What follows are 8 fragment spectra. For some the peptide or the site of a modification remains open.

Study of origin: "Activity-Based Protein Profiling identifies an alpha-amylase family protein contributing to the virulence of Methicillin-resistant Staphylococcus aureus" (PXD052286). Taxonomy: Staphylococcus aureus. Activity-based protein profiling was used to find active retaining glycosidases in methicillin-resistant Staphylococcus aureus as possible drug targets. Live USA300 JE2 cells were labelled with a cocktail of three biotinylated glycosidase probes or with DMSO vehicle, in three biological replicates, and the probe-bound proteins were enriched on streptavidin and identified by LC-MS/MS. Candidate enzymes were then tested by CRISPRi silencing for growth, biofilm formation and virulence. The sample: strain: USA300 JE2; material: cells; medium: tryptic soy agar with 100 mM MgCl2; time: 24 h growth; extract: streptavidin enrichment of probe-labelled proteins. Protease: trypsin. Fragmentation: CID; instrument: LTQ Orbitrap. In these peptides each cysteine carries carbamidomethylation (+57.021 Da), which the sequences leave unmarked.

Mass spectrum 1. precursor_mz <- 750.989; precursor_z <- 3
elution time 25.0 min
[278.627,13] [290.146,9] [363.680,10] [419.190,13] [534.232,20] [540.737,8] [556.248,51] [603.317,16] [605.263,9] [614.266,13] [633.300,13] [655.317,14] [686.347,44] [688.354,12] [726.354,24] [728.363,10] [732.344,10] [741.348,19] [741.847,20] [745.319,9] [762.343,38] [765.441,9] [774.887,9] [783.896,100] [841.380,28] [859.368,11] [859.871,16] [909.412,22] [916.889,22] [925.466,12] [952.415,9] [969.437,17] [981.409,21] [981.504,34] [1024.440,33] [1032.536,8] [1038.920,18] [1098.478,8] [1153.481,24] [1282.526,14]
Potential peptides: {"RFDDVEFDEEQDAVHEDR": 0.99}
Fragment annotation: {"y2": 290.146, "y3": 419.190, "y4": 556.248, "y4^2+": 278.627, "y5": 655.317, "y6": 726.354, "y6^2+": 363.680, "y7": 841.380, "y8": 969.437, "y9": 1098.478, "y10^2+": 614.266, "y12^2+": 745.319, "y14^2+": 859.368, "b4": 534.232, "b5": 633.300, "b6": 762.343, "b7": 909.412, "b8": 1024.440, "b9": 1153.481, "b10": 1282.526, "b15^2+": 916.889, "b16^2+": 981.409, "b17^2+": 1038.920, "y8-NH3": 952.415, "y9-H2O^2+": 540.737, "y10-H2O^2+": 605.263, "y14^2+ iso1": 859.871}

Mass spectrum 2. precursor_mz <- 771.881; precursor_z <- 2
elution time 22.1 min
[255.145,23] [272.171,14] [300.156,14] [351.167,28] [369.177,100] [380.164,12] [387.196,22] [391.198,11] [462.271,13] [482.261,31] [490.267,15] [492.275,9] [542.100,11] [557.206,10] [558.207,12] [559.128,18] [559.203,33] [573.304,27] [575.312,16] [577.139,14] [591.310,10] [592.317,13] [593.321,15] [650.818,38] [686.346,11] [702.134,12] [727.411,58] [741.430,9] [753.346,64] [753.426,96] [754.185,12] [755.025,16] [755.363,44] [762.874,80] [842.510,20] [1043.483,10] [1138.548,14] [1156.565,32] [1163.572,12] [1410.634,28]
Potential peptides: {"ELHGSEYQVIPDR": 0.90}
Fragment annotation: {"y3": 387.196, "y6": 727.411, "y10": 1163.572, "y11^2+": 650.818, "b9": 1043.483, "b10": 1156.565, "b10-H2O": 1138.548, "precursor-H2O^2+": 762.874, "YQV internal": 391.198}

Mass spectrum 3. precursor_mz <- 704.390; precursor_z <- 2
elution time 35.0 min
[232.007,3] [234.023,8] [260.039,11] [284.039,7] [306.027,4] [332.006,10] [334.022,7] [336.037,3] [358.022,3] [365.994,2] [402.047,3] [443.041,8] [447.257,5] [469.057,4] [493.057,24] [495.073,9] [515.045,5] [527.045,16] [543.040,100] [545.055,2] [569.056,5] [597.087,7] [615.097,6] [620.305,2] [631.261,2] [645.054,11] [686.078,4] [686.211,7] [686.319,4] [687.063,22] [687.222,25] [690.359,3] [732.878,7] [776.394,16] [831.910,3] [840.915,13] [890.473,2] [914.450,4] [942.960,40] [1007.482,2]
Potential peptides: {"VEAYATEIGITLK": 0.60, "something else": 0.40}
Fragment annotation: no ion series assigned

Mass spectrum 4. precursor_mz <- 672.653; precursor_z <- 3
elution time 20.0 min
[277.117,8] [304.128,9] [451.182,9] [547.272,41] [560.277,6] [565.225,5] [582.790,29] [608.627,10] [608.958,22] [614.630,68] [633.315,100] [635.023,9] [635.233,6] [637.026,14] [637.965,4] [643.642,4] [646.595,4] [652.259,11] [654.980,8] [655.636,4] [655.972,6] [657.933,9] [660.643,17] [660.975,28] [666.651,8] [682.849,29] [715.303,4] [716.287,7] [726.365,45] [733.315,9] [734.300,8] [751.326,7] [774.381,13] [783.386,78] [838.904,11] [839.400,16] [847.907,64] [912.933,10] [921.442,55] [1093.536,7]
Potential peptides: {"SSFENSVTAPAGNQGHGLDK": 0.90}
Fragment annotation: {"y11": 1093.536, "y11^2+": 547.272, "y12^2+": 582.790, "y13^2+": 633.315, "y14^2+": 682.849, "y15^2+": 726.365, "y16^2+": 783.386, "y17^2+": 847.907, "y18^2+": 921.442, "y18^3+": 614.630, "y19^3+": 643.642, "b4": 451.182, "b5": 565.225, "b6": 652.259, "b7": 751.326, "y16-H2O^2+": 774.381, "y17-H2O^2+": 838.904, "y17-NH3^2+": 839.400, "y18-NH3^2+": 912.933, "b3-H2O": 304.128, "b6-NH3": 635.233, "b7-H2O": 733.315, "b7-NH3": 734.300, "precursor-H2O^3+": 666.651, "FE internal": 277.117}

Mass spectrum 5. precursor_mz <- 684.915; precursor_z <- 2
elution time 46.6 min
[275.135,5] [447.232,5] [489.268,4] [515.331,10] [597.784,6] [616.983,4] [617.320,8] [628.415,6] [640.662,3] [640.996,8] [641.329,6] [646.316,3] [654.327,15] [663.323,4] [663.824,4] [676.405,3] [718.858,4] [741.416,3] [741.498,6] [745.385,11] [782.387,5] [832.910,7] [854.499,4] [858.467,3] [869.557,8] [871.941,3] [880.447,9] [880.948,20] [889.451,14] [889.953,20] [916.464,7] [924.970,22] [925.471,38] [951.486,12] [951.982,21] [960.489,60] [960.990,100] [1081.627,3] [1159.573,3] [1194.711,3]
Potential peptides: {"LGESLQLINILR": 0.90}
Fragment annotation: {"y4": 515.331, "y5": 628.415, "y6": 741.498, "y7": 869.557, "b7": 741.416, "b8": 854.499, "b10": 1081.627, "b11": 1194.711, "precursor-NH3^2+": 676.405}

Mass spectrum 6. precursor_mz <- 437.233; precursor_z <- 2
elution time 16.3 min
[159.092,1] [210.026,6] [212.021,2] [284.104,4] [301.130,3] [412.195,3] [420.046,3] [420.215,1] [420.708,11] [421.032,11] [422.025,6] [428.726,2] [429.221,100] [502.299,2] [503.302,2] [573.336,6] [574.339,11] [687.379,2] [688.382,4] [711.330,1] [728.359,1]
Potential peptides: {"WNANLQK": 0.90}
Fragment annotation: {"y4": 502.299, "y5": 573.336, "y6": 687.379, "b2": 301.130, "b2-NH3": 284.104, "precursor-NH3^2+": 428.726, "W immonium": 159.092}

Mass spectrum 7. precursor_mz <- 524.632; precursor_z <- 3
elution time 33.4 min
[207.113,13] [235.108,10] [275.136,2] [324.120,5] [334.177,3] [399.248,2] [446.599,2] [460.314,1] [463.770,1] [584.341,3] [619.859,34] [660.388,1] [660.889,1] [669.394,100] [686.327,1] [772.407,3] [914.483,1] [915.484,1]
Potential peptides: {"SFVAQIEHTVIVTK": 0.90}
Fragment annotation: {"y4": 460.314, "y7^2+": 399.248, "y8^2+": 463.770, "y10^2+": 584.341, "y11^2+": 619.859, "y12^2+": 669.394, "y12^3+": 446.599, "b2": 235.108, "b3": 334.177, "y12-H2O^2+": 660.388, "a2": 207.113, "y12-H2O^2+ iso1": 660.889}

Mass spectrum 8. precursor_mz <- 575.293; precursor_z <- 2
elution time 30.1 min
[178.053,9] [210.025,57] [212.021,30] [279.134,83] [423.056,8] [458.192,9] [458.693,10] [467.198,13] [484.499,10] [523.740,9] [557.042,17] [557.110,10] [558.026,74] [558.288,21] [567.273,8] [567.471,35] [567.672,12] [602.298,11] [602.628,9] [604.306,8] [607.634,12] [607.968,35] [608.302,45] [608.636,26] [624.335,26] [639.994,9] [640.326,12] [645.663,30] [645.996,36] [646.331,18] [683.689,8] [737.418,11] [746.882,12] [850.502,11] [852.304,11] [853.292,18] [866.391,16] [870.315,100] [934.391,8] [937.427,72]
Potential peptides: {"IVAFDINDDK": 0.60, "something else": 0.40}
Fragment annotation: {"y7": 866.391, "y8": 937.427}